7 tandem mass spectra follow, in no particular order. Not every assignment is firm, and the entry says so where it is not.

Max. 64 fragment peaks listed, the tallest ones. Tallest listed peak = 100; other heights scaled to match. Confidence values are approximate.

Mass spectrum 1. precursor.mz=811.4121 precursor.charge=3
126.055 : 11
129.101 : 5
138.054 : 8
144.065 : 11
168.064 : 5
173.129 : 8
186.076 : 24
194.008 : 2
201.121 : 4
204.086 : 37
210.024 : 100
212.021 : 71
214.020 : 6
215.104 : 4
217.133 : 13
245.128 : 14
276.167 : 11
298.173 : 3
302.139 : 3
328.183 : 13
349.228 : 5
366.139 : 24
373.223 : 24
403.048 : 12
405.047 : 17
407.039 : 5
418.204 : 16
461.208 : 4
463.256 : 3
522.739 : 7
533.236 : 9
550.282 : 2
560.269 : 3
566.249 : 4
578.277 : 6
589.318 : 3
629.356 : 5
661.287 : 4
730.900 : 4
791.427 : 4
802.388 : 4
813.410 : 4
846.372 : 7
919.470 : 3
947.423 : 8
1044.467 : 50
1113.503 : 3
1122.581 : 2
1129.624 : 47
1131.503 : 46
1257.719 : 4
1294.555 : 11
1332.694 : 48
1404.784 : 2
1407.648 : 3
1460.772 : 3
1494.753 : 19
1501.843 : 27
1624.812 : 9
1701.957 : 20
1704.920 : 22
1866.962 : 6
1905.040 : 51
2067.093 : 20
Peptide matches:
  SIPFKPIQTTIAETR and O-linked sugar of composition HexNAc2Hex2 (+730.264 Da), position not fixed by the fragments (highly likely)
Measured neutral mass: 2431.214 Da
Fragment annotation: 138.054 HexNAc fragment oxonium, 144.065 HexNAc fragment oxonium, 168.064 HexNAc-2H2O oxonium, 173.129 a2, 186.076 HexNAc-H2O oxonium, 201.121 b2, 204.086 HexNAc oxonium, 276.167 y2, 298.173 b3, 366.139 HexHexNAc oxonium, 373.223 int(PFK), 629.356 y11++, 791.427 y7, 919.470 y8, 1129.624 y10, 1257.719 y11, 1404.784 y12, 1501.843 y13, 1701.957 Y0, 1905.040 Y1

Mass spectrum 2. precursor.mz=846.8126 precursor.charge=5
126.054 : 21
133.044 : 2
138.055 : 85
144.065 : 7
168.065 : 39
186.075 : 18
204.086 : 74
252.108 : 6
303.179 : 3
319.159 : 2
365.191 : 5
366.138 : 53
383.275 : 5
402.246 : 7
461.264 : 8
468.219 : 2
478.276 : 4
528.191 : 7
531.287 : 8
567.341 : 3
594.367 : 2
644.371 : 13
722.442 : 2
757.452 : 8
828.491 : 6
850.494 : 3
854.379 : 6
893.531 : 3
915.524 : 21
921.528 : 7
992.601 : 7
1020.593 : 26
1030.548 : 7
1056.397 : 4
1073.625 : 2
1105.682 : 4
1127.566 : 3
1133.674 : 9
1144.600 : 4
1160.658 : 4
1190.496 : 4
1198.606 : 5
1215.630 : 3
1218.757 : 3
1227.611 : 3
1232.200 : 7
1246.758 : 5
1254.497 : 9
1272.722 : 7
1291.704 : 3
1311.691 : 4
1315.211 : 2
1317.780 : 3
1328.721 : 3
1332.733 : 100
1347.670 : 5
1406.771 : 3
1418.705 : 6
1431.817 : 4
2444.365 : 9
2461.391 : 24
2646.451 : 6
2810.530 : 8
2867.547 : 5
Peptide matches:
  LLRPNQQAVILAN[Glycan:HexNAc4Hex5Fuc1]DSAILEVQR (highly likely)
Modifications: an N-glycan of composition HexNAc4Hex5Fuc1 on N13
From protein: Sperm acrosome membrane-associated protein 1 (SPACA1, D5K8A9)
Position in protein: 153-174
Measured neutral mass: 4229.027 Da
Fragment annotation: 138.055 HexNAc fragment oxonium, 144.065 HexNAc fragment oxonium, 168.065 HexNAc-2H2O oxonium, 186.075 HexNAc-H2O oxonium, 204.086 HexNAc oxonium, 303.179 y2, 366.138 HexHexNAc oxonium, 383.275 b3, 402.246 y3, 461.264 b8++, 468.219 int(PNQQ), 528.191 Hex2HexNAc oxonium, 531.287 y4, 567.341 b10++, 594.367 b5, 644.371 y5, 757.452 y6, 828.491 y7, 850.494 b7, 893.531 a8, 915.524 y8, 921.528 b8, 992.601 a9, 1020.593 b9, 1030.548 y9, 1105.682 a10, 1127.566 y10-NH3, 1133.674 b10, 1144.600 y10, 1198.606 y11-NH3, 1215.630 y11, 1218.757 a11, 1246.758 b11, 1311.691 y12-NH3, 1317.780 b12, 1328.721 y12, 1332.733 Y1++, 2461.391 Y0, 2810.530 Y1+Fuc, 2867.547 Y2

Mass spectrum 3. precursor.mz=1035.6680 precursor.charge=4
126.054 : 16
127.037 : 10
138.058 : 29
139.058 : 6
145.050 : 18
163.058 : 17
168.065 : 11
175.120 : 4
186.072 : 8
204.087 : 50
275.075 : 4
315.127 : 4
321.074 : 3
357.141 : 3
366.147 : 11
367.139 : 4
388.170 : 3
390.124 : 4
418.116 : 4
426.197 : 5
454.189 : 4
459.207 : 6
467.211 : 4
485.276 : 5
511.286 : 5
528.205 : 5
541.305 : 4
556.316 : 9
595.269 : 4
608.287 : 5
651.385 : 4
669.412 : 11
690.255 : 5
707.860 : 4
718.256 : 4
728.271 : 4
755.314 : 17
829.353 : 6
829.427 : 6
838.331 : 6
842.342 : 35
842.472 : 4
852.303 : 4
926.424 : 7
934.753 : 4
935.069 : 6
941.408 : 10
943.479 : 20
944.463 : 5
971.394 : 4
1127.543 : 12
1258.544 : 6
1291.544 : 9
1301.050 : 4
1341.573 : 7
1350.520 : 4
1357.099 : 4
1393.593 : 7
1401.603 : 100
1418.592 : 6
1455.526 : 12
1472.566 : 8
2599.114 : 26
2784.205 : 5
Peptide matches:
  LKENALC[Carbamidomethyl]NPSPC[Carbamidomethyl]C[Carbamidomethyl]N[Glycan:HexNAc2Hex7]VSC[Carbamidomethyl]QYER (highly likely)
Modifications: carbamidomethylation on C7, carbamidomethylation on C12, carbamidomethylation on C13, an N-glycan of composition HexNAc2Hex7 on N14 and carbamidomethylation on C17
Measured neutral mass: 4138.643 Da
Fragment annotation: 138.058 HexNAc fragment oxonium, 168.065 HexNAc-2H2O oxonium, 175.120 y1, 204.087 HexNAc oxonium, 459.207 int(NALC[Carbamidomethyl]), 485.276 b4, 556.316 b5, 651.385 b6-H2O, 728.271 y11-NH3++, 755.314 y5, 829.353 y20+++, 829.427 b7, 842.342 y6, 926.424 b8-NH3, 934.753 Y1+++, 941.408 y7, 943.479 b8, 1127.543 b10, 1401.603 Y1++, 1455.526 y11-NH3, 1472.566 y11, 2599.114 Y0

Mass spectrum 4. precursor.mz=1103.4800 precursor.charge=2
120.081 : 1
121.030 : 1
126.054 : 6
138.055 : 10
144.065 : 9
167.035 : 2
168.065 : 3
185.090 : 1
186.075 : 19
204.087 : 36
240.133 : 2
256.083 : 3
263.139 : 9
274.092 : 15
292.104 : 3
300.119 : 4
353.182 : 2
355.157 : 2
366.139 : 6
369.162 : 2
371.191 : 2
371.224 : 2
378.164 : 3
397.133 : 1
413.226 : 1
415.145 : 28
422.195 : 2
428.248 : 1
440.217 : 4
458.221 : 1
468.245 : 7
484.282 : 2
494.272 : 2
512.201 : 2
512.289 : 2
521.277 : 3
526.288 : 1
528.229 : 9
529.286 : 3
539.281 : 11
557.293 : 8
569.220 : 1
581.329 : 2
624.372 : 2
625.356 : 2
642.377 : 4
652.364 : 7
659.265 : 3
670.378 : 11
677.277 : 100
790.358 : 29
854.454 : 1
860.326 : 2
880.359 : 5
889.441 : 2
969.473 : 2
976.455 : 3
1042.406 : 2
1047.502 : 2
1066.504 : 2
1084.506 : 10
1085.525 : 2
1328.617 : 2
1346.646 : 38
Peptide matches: unassigned
Measured neutral mass: 2204.945 Da

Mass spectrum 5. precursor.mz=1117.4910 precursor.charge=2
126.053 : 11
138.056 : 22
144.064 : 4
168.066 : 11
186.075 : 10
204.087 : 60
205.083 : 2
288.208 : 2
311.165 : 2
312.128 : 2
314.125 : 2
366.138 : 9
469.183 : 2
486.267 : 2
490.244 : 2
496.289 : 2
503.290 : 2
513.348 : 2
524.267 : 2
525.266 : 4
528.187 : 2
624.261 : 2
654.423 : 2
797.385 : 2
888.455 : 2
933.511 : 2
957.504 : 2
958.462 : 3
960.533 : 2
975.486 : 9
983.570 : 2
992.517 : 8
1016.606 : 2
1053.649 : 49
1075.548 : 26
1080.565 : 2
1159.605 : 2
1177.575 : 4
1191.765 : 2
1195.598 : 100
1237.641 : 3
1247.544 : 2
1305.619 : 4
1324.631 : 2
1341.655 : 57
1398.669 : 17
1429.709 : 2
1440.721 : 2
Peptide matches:
  DFLN[Glycan:HexNAc3Hex3Fuc1]NTLR (highly likely)
Modifications: an N-glycan of composition HexNAc3Hex3Fuc1 on N4
From protein: Solute carrier family 2, facilitated glucose transporter member 3 (SLC2A3, O62787)
Position in protein: 40-47
Measured neutral mass: 2232.967 Da
Fragment annotation: 138.056 HexNAc fragment oxonium, 144.064 HexNAc fragment oxonium, 168.066 HexNAc-2H2O oxonium, 186.075 HexNAc-H2O oxonium, 204.087 HexNAc oxonium, 288.208 y2, 366.138 HexHexNAc oxonium, 486.267 y4-NH3, 503.290 y4, 528.187 Hex2HexNAc oxonium, 992.517 Y0, 1195.598 Y1, 1341.655 Y1+Fuc, 1398.669 Y2

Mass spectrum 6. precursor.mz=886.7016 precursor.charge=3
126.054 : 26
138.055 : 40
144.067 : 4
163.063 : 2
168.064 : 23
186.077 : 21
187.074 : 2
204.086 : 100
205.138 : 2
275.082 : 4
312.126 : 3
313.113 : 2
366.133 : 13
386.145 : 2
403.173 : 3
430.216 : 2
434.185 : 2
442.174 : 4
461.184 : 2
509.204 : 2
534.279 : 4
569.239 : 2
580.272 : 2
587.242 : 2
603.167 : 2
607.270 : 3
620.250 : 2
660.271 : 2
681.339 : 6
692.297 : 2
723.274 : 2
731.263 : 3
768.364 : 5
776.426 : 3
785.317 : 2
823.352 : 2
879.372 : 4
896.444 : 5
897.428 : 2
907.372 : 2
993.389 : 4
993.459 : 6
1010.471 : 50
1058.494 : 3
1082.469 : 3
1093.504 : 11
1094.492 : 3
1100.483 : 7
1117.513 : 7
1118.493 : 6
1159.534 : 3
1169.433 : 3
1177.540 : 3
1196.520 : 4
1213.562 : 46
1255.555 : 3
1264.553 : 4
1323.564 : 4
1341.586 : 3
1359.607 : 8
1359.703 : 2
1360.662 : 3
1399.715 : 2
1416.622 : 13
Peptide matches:
  N[Glycan:HexNAc5Hex3Fuc1]QSFC[Carbamidomethyl]NKI (highly likely)
Modifications: an N-glycan of composition HexNAc5Hex3Fuc1 on N1 and carbamidomethylation on C5
From protein: Acrosomal vesicle protein 1 (ACRV1, D3K5J6)
Position in protein: 265-272
Measured neutral mass: 2657.083 Da
Fragment annotation: 138.055 HexNAc fragment oxonium, 144.067 HexNAc fragment oxonium, 168.064 HexNAc-2H2O oxonium, 186.077 HexNAc-H2O oxonium, 204.086 HexNAc oxonium, 275.082 int(C[Carbamidomethyl]N), 312.126 b3-H2O, 313.113 b3-NH3, 366.133 HexHexNAc oxonium, 403.173 int(C[Carbamidomethyl]NK), 534.279 y4, 607.270 Y1++, 681.339 y5, 768.364 y6, 879.372 b7, 896.444 y7, 1010.471 Y0, 1213.562 Y1, 1359.607 Y1+Fuc, 1416.622 Y2

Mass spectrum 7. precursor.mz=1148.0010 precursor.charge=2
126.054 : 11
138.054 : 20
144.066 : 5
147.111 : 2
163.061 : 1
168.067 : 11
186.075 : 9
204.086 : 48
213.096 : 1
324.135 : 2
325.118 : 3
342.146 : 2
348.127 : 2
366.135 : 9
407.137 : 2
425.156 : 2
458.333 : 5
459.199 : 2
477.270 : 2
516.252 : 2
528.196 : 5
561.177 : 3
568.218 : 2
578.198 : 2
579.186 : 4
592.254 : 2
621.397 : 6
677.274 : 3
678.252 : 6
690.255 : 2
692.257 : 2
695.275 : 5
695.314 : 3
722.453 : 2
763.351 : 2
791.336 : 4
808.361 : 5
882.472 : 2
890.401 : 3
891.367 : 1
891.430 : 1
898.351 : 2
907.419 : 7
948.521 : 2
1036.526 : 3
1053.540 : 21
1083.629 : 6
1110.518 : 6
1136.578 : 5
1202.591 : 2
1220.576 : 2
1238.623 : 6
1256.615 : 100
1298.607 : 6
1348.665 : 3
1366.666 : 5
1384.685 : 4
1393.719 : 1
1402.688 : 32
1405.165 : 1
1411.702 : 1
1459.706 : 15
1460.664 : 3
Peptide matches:
  GN[Glycan:HexNAc3Hex3Fuc1]C[Carbamidomethyl]TYVLVK (highly likely)
Modifications: an N-glycan of composition HexNAc3Hex3Fuc1 on N2 and carbamidomethylation on C3
Measured neutral mass: 2293.987 Da
Fragment annotation: 138.054 HexNAc fragment oxonium, 144.066 HexNAc fragment oxonium, 147.111 y1, 168.067 HexNAc-2H2O oxonium, 186.075 HexNAc-H2O oxonium, 204.086 HexNAc oxonium, 366.135 HexHexNAc oxonium, 458.333 y4, 477.270 int(TYVL), 528.196 Hex2HexNAc oxonium, 578.198 b5-H2O, 579.186 b5-NH3, 621.397 y5, 677.274 b6-H2O, 678.252 b6-NH3, 695.275 b6, 722.453 y6, 791.336 b7-NH3, 808.361 b7, 882.472 y7, 890.401 b8-NH3, 907.419 b8, 1053.540 Y0, 1256.615 Y1, 1402.688 Y1+Fuc, 1459.706 Y2

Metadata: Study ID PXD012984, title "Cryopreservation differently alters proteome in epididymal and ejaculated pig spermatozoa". Sample origin: Sus scrofa domesticus. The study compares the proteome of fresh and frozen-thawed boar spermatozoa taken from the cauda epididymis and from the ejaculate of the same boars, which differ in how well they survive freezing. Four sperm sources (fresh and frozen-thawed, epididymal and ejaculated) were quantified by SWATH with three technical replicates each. Sample conditions: material: spermatozoa. The protease here was trypsin. Mass spectrometer used: TripleTOF 5600.